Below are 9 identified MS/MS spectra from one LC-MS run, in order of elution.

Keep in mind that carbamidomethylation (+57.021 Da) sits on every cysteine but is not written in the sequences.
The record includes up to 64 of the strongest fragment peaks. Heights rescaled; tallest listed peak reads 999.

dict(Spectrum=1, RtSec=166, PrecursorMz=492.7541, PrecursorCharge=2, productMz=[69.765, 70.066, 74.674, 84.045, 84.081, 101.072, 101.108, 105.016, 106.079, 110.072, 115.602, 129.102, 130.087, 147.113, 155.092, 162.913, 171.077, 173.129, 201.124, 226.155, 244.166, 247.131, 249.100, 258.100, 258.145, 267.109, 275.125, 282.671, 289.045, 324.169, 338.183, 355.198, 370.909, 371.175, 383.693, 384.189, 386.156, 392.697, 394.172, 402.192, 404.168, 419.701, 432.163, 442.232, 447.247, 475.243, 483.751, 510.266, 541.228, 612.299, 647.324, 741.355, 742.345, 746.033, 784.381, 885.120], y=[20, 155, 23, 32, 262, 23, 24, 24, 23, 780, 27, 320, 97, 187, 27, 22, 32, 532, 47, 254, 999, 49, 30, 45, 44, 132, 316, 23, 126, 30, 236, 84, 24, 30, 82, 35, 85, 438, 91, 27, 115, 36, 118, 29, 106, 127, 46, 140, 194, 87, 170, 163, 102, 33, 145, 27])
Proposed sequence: TVHHHEPK (prob. 99%)
Measured neutral mass: 983.494 Da
Fragment ions: 147.11 is y1, 244.17 is y2, 510.27 is y4, 647.32 is y5, 324.17 is y5²⁺, 784.38 is y6, 392.70 is y6²⁺, 442.23 is y7²⁺, 201.12 is b2, 338.18 is b3, 475.24 is b4, 612.30 is b5, 371.18 is b6²⁺, 419.70 is b7²⁺, 129.10 is y1-H2O, 130.09 is y1-NH3, 226.16 is y2-H2O, 355.20 is y3-H2O, 383.69 is y6-H2O²⁺, 384.19 is y6-NH3²⁺, 173.13 is a2, 447.25 is a4, 483.75 is precursor-H2O²⁺, 247.13 is int HH-CO, 249.10 is int HE-H2O, 267.11 is int HE, 275.13 is int HH, 386.16 is int HHE-H2O, 404.17 is int HHE, 541.23 is int HHHE, 70.07 is Imm-P, 84.05 is Imm-E-H2O, 84.08 is Imm-K-NH3, 101.11 is Imm-K, 110.07 is Imm-H

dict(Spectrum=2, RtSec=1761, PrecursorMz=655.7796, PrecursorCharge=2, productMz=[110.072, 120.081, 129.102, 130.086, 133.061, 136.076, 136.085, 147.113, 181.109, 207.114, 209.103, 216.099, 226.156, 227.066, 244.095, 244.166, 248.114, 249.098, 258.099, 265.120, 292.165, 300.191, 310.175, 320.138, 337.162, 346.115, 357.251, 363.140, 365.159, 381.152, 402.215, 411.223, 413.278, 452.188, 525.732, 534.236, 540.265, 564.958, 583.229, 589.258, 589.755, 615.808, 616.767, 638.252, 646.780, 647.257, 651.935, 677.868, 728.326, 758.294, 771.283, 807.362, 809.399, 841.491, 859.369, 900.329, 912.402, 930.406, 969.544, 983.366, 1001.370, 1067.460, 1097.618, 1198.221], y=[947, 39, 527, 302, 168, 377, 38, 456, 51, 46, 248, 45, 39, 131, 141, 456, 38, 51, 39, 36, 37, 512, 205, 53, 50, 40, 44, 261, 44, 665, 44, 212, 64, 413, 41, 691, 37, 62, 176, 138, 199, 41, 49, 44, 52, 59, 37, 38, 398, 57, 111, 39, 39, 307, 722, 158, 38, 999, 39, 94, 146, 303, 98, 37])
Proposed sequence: DQHAMGMETYK (prob. 99%)
Measured neutral mass: 1309.545 Da
Fragment ions: 147.11 is y1, 310.18 is y2, 411.22 is y3, 540.27 is y4, 728.33 is y6, 859.37 is y7, 930.41 is y8, 1067.46 is y9, 534.24 is y9²⁺, 244.10 is b2, 381.15 is b3, 452.19 is b4, 583.23 is b5, 771.28 is b7, 900.33 is b8, 1001.37 is b9, 129.10 is y1-H2O, 130.09 is y1-NH3, 292.17 is y2-H2O, 912.40 is y8-H2O, 589.26 is y10-H2O²⁺, 589.76 is y10-NH3²⁺, 227.07 is b2-NH3, 363.14 is b3-H2O, 983.37 is b9-H2O, 216.10 is a2, 646.78 is precursor-H2O²⁺, 181.11 is int HA-CO, 209.10 is int HA, 265.12 is int TY, 337.16 is int QHA, 110.07 is Imm-H, 136.08 is Imm-Y

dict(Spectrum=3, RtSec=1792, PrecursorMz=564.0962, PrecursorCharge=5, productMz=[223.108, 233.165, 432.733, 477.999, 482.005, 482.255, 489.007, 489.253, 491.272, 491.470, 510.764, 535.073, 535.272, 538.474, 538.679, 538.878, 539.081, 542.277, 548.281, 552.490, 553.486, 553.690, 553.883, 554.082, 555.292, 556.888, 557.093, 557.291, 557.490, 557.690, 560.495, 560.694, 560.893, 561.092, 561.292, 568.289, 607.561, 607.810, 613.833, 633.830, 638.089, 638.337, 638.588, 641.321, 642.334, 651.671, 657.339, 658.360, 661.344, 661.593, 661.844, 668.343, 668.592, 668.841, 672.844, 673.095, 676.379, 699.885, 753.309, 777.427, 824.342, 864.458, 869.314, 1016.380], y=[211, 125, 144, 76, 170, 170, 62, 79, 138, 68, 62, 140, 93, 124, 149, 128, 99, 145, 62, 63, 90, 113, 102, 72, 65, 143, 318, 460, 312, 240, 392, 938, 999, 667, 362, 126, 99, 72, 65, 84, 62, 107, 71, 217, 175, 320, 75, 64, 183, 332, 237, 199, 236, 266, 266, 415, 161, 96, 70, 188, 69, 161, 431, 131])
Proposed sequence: SYDRNYRLVNHQRIHSTERPFK (prob. 90%)
Measured neutral mass: 2815.445 Da
Fragment ions: 676.38 is y5, 777.43 is y6, 864.46 is y7, 432.73 is y7²⁺, 699.89 is y11²⁺, 641.32 is b10²⁺, 568.29 is b13³⁺, 651.67 is b15³⁺, 223.11 is a2, 560.50 is precursor-H2O⁵⁺, 560.69 is precursor-NH3⁵⁺, 560.89 is precursor-NH3⁵⁺ iso1, 561.09 is precursor-NH3⁵⁺ iso2, 561.29 is precursor-NH3⁵⁺ iso3

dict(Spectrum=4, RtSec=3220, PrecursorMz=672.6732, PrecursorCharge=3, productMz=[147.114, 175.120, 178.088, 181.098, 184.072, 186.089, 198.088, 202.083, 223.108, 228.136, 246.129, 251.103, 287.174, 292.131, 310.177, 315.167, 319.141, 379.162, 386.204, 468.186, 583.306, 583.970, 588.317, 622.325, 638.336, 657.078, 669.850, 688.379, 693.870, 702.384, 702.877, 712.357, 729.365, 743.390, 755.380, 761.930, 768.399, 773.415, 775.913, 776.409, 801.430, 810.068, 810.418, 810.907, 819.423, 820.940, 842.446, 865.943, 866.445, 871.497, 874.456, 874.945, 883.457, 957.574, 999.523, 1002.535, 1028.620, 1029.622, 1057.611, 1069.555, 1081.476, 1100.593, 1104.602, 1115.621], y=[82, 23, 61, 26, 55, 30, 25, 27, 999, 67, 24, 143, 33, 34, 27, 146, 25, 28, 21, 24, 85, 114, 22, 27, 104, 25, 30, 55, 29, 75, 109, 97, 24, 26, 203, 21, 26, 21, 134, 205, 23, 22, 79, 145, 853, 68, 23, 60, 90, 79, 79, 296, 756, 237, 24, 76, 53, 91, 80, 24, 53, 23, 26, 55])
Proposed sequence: SYQSFQTFRLYREYK (prob. 99%)
Measured neutral mass: 2014.998 Da
Fragment ions: 147.11 is y1, 310.18 is y2, 702.38 is y10²⁺, 775.91 is y11²⁺, 819.42 is y12²⁺, 883.46 is y13²⁺, 251.10 is b2, 379.16 is b3, 693.87 is y10-NH3²⁺, 810.42 is y12-H2O²⁺, 810.91 is y12-NH3²⁺, 874.46 is y13-H2O²⁺, 874.95 is y13-NH3²⁺, 223.11 is a2, 292.13 is int YQ, 776.41 is y11²⁺ iso1

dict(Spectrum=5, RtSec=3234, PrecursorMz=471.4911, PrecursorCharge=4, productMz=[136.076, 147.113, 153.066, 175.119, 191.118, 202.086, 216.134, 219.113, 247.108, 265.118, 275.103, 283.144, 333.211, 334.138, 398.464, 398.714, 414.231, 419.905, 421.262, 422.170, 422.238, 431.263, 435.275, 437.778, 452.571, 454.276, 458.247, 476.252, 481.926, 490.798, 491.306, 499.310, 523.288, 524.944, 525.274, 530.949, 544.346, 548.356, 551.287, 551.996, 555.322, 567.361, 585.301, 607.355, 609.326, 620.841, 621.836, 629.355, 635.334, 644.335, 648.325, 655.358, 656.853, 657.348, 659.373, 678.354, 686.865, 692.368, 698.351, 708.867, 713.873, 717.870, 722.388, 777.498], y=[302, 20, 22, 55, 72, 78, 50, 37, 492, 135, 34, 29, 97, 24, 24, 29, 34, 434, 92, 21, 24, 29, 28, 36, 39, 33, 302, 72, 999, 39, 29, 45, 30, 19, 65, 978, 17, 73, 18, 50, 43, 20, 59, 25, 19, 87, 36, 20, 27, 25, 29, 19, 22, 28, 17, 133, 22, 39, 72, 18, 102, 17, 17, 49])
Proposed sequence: EYFADMERHRILFR (prob. 99%)
Measured neutral mass: 1881.935 Da
Fragment ions: 175.12 is y1, 435.28 is y3, 548.36 is y4, 421.26 is y6²⁺, 499.31 is y7²⁺, 333.21 is y7³⁺, 629.36 is y9²⁺, 419.91 is y9³⁺, 686.87 is y10²⁺, 458.25 is y10³⁺, 722.39 is y11²⁺, 481.93 is y11³⁺, 530.95 is y12³⁺, 398.46 is y12⁴⁺, 585.30 is y13³⁺, 490.80 is y7-NH3²⁺, 555.32 is y8-NH3²⁺, 620.84 is y9-NH3²⁺, 678.35 is y10-NH3²⁺, 713.87 is y11-NH3²⁺, 275.10 is b2-H2O, 422.17 is b3-H2O, 265.12 is a2, 191.12 is int FA-CO, 219.11 is int FA, 334.14 is int FAD, 136.08 is Imm-Y, 398.71 is y12⁴⁺ iso1

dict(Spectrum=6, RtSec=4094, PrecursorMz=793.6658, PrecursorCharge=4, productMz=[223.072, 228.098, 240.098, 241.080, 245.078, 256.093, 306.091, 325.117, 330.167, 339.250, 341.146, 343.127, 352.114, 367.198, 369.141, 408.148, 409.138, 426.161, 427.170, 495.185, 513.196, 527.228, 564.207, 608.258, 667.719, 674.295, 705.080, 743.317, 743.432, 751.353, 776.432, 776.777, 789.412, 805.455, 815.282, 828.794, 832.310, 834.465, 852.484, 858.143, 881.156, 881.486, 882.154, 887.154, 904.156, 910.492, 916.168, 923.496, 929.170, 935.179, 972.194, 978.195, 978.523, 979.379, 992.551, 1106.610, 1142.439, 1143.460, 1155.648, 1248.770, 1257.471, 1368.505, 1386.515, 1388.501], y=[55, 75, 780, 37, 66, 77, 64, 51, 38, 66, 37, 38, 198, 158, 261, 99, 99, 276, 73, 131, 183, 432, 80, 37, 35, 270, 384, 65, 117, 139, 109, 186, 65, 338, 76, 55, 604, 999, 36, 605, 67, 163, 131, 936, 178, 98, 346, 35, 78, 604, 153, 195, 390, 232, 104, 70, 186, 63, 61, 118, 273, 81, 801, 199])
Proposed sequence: (-17.03)-QQEGSSASSVDLGQMFINNRRGKPLILSR (prob. 90%)
Measured neutral mass: 3170.634 Da
Fragment ions: 705.08 is y18³⁺, 743.43 is y19³⁺, 805.46 is y21³⁺, 834.47 is y22³⁺, 858.14 is y23³⁺, 887.15 is y24³⁺, 916.17 is y25³⁺, 935.18 is y26³⁺, 978.20 is y27³⁺, 240.10 is b2, 369.14 is b3, 426.16 is b4, 513.20 is b5, 1155.65 is y20-NH3²⁺, 223.07 is b2-NH3, 352.11 is b3-NH3, 408.15 is b4-H2O, 409.14 is b4-NH3, 495.19 is b5-H2O, 341.15 is a3, 789.41 is precursor-NH3⁴⁺, 978.52 is y27³⁺ iso1

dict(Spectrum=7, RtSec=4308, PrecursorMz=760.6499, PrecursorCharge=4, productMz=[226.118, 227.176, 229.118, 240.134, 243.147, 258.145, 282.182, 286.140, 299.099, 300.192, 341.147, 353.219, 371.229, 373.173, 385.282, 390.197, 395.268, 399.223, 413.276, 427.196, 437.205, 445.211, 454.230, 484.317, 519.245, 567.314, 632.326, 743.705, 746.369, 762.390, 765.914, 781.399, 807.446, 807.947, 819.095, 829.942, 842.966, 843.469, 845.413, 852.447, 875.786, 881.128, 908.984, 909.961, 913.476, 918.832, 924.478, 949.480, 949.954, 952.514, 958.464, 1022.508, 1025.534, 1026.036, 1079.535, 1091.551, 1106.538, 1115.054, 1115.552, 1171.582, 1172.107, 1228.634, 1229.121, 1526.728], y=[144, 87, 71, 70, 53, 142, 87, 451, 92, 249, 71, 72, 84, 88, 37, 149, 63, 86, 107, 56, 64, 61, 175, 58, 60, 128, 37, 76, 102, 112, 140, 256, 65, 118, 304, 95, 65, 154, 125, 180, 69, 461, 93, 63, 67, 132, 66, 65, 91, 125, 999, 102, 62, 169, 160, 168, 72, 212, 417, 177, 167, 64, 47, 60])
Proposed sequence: GDIISVIIANKPEASLERQCVNLENEK (prob. 99%)
Measured neutral mass: 3038.570 Da
Fragment ions: 390.20 is y3, 519.25 is y4, 632.33 is y5, 746.37 is y6, 845.41 is y14²⁺, 958.46 is y16²⁺, 1022.51 is y17²⁺, 1079.54 is y18²⁺, 1115.05 is y19²⁺, 743.71 is y19³⁺, 1171.58 is y20²⁺, 781.40 is y20³⁺, 819.10 is y21³⁺, 881.13 is y23³⁺, 918.83 is y24³⁺, 286.14 is b3, 399.22 is b4, 373.17 is y3-NH3, 949.95 is y16-NH3²⁺, 1106.54 is y19-NH3²⁺, 567.31 is b6-H2O, 258.15 is a3, 371.23 is a4, 227.18 is int II, 229.12 is int DI, 243.15 is int NK, 282.18 is int ISV-H2O, 300.19 is int ISV, 413.28 is int IISV, 1115.55 is y19²⁺ iso1

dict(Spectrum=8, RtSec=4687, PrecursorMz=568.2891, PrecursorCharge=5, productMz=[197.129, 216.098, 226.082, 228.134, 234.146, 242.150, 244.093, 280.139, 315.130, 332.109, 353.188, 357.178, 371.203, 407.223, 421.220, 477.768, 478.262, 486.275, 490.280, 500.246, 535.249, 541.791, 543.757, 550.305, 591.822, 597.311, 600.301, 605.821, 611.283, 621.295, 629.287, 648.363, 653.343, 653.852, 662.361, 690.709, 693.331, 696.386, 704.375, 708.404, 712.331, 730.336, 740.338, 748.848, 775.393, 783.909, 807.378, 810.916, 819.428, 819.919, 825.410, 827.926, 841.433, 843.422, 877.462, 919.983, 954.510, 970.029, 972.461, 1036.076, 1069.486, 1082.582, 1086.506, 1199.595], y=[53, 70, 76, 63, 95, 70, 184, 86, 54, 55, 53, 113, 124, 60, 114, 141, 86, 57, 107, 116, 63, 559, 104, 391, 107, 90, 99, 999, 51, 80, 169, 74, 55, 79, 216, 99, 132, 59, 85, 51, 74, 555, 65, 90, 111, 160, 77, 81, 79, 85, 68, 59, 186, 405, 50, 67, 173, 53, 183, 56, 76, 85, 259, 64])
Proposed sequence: LREFASHLQQLQDALNELTEEHSK picked at isotope +1 (prob. 85%)
Measured neutral mass: 2836.409 Da (M+1 peak)
Fragment ions: 234.15 is y2, 371.20 is y3, 500.25 is y4, 629.29 is y5, 730.34 is y6, 843.42 is y7, 972.46 is y8, 1086.51 is y9, 543.76 is y9²⁺, 1199.60 is y10, 600.30 is y10²⁺, 693.33 is y12²⁺, 704.38 is b6, 841.43 is b7, 421.22 is b7²⁺, 954.51 is b8, 477.77 is b8²⁺, 1082.58 is b9, 541.79 is b9²⁺, 605.82 is b10²⁺, 662.36 is b11²⁺, 783.91 is b13²⁺, 819.43 is b14²⁺, 353.19 is y3-H2O, 611.28 is y5-H2O, 712.33 is y6-H2O, 825.41 is y7-H2O, 1069.49 is y9-NH3, 535.25 is y9-NH3²⁺, 748.85 is y13-NH3²⁺, 597.31 is b10-NH3²⁺, 653.85 is b11-NH3²⁺, 775.39 is b13-NH3²⁺, 810.92 is b14-NH3²⁺, 216.10 is int QD-CO, 228.13 is int LN, 242.15 is int LQ, 244.09 is int QD, 315.13 is int QDA, 357.18 is int LQD

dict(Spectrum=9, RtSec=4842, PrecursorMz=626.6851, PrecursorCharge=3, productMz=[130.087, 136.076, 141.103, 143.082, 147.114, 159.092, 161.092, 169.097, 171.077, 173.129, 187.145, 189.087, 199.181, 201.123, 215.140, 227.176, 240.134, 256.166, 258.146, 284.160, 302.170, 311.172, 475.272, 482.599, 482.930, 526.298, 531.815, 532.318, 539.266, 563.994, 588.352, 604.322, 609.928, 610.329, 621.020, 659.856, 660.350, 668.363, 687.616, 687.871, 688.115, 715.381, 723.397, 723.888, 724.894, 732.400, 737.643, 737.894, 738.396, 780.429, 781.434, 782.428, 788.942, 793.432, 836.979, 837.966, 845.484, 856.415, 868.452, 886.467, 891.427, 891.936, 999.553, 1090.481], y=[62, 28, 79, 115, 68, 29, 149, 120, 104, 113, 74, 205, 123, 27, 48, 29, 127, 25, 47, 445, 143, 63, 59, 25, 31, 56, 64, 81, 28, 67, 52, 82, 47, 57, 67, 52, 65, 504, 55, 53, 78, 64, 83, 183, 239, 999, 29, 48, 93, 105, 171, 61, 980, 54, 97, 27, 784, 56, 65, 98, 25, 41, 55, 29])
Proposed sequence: STLIQCLIRNFTRQK (prob. 99%)
Measured neutral mass: 1877.033 Da
Fragment ions: 147.11 is y1, 532.32 is y4, 793.43 is y6, 475.27 is y7²⁺, 531.82 is y8²⁺, 588.35 is y9²⁺, 668.36 is y10²⁺, 732.40 is y11²⁺, 788.94 is y12²⁺, 526.30 is y12³⁺, 845.48 is y13²⁺, 563.99 is y13³⁺, 189.09 is b2, 302.17 is b3, 130.09 is y1-NH3, 258.15 is y2-NH3, 659.86 is y10-NH3²⁺, 723.40 is y11-H2O²⁺, 723.89 is y11-NH3²⁺, 780.43 is y12-NH3²⁺, 836.98 is y13-NH3²⁺, 171.08 is b2-H2O, 284.16 is b3-H2O, 715.38 is b12-H2O²⁺, 161.09 is a2, 621.02 is precursor-NH3³⁺, 187.15 is int TL-CO, 199.18 is int LI-CO, 215.14 is int TL, 227.18 is int LI

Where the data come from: This one is from Homo sapiens. Recorded for this sample: strain: U2OS; treatment: hydroxyurea; time: 24 h; extract: His10-SUMO-2 conjugate purification (denaturing). Proteins were subjected to digestion with trypsin. The data were collected using HCD fragmentation.